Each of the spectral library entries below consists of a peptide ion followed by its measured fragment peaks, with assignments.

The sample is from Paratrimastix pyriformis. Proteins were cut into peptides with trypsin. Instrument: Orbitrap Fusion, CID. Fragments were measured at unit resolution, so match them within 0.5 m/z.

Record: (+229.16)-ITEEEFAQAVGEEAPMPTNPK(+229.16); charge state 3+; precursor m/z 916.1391
(387.16 15); (393.24 23) "y(5)++"; (473.27 29) "y(2)"; (498.13 6); (507.39 33) "y(7)++"; (525.19 7); (542.47 12); (624.91 36) "b(9)++";
(631.55 7); (674.06 39) "b(10)++"; (674.67 20); (685.19 6); (688.20 6); (702.18 7); (731.57 8); (756.77 6);
(784.51 6); (785.39 50) "y(5) or y(13)++"; (796.08 8); (801.43 24); (811.01 13); (812.17 9); (814.06 7); (820.78 8);
(822.79 11); (831.65 23) "b(5)"; (832.53 12) "b(5) isotope"; (837.82 6); (852.56 14); (858.67 12) "b(14)-H2O++"; (867.40 62) "b(14)++"; (868.35 7);
(874.39 6); (885.38 8) "y(15)++"; (887.31 6); (895.16 10); (895.85 6); (900.02 39); (901.01 8); (904.43 13);
(943.35 6); (948.37 9); (973.59 23); (981.37 7); (1011.03 8); (1013.62 100) "y(7)"; (1014.86 17); (1023.18 10) "y(17)++";
(1036.87 10); (1069.85 7); (1087.49 11) "y(18)++"; (1088.26 9); (1133.71 6); (1177.61 10) "b(8)"; (1180.98 13); (1202.32 10);
(1245.31 6); (1248.69 12) "b(9)"; (1295.90 7); (1347.88 30) "b(10)"; (1348.72 6) "b(10) isotope"; (1399.95 7) "y(11)"; (1533.74 9) "b(12)"; (1734.10 15) "b(14)"
Assignment confidence: near certain